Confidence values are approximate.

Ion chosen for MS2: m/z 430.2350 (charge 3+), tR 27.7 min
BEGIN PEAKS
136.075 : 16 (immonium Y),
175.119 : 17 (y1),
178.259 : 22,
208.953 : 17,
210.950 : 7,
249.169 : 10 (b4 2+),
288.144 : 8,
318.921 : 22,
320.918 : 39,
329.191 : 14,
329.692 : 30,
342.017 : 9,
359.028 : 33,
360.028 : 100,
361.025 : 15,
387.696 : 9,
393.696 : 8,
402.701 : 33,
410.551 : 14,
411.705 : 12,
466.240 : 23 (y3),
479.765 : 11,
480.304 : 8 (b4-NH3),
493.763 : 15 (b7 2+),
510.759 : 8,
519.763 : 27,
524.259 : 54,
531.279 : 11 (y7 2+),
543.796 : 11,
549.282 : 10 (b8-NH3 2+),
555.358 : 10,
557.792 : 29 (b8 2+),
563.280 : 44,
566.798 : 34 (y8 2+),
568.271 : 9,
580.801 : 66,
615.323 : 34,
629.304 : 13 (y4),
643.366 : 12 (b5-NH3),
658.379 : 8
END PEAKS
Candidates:
- RALRYYYQR (firm, 99%)
Modifications: none; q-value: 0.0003

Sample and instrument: Organism: Homo sapiens. Sample details: material: brain tumor tissue; clinical group: medulloblastoma; extract: HLA class I immunoprecipitation (W6/32). No protease was used to prepare these peptides. The mass spectrometer used was Orbitrap Fusion Lumos, with CID as the fragmentation method.